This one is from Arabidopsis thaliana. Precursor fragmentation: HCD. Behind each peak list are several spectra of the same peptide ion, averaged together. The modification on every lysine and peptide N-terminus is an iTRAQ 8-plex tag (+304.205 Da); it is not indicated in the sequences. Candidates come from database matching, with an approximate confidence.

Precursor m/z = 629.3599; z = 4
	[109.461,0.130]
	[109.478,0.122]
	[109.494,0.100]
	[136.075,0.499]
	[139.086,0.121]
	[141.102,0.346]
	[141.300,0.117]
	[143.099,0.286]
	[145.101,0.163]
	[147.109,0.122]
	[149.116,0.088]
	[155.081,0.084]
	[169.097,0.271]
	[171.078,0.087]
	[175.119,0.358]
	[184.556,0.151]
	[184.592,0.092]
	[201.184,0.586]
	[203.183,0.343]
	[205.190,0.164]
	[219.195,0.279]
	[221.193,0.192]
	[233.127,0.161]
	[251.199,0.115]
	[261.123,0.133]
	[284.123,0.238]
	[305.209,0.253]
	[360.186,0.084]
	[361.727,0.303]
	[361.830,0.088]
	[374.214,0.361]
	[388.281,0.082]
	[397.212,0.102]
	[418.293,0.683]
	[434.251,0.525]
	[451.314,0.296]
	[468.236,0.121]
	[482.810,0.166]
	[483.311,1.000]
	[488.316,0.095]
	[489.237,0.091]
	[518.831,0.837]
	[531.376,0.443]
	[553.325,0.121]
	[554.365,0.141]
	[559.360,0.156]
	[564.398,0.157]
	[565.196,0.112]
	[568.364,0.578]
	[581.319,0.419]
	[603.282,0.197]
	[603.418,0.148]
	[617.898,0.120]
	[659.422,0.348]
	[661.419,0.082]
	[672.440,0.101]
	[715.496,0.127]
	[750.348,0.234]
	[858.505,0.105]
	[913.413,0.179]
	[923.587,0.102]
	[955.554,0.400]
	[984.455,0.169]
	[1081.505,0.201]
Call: EFFN[+0.9840]QGVKPGELAIISR
Reliability: possible, 50%
Also possible: EFFNQ[+0.9840]GVKPGELAIISR (possible, 45%)
Source protein: Monodehydroascorbate reductase 2 (MDAR2, Q93WJ8)
Assignments, taking the likeliest candidate: b1 434.251, b2 581.319, y9 955.554, y1 175.119, tag ion 305.209, y5 559.360, a2 553.325, y8 858.505, y6 672.440, y4 488.316